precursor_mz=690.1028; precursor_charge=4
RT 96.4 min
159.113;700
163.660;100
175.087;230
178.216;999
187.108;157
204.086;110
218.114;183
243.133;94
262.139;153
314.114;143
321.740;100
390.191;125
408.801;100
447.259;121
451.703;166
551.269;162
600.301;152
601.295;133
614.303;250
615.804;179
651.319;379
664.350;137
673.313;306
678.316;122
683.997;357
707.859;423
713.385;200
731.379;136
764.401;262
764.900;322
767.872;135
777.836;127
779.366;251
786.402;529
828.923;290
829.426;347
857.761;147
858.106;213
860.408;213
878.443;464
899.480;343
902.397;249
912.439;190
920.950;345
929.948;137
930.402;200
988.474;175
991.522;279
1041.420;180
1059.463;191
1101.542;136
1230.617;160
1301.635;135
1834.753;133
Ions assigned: 262.139 y(2)+ | 447.259 y(4)+ | 731.379 y(6)+ | 988.474 y(8)+ | 1301.635 y(11)+ | 651.319 y(11)++ | 707.859 y(12)++ | 764.401 y(13)++ | 828.923 y(14)++ | 929.948 y(15)++ | 857.761 y(22)+++ | 187.108 b(2)+ | 673.313 b(7)+ | 786.402 b(8)+ | 899.480 b(9)+ | 1101.542 b(10)+ | 1230.617 b(11)+ | 615.804 b(11)++ | 713.385 y(6)-H2O+ | 920.950 y(15)-H2O++ | 159.113 a(2)+ | 243.133 int(EL) | 764.900 y(13)++ isotope | 829.426 y(14)++ isotope
Peptide call: SVGGKEDLIW(+15.99)ELLNQAQEHFGKDK (prob. 0.90)
Elemental formula: C122H189N33O40 | Precursor mass error: +1.9 ppm | Intensity explained: 49% | Bond coverage: 12 of 23 | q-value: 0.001 | Neutral mass: 2756.382 Da | Order not shown by the fragments: S1-V2, G3-D7, N14-A16, Q17-E18, H19-F20, G21-K22, D23-K24

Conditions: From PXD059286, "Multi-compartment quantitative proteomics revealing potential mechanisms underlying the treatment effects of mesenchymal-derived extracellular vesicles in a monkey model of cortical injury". The sample was sourced from Macaca mulatta. Sample details: material: depleted plasma; health: cortical injury of primary motor cortex; time: 14 days after injury (before second infusion). The enzyme used for digestion was trypsin. The instrument was Orbitrap Fusion Lumos, and the fragmentation method was HCD.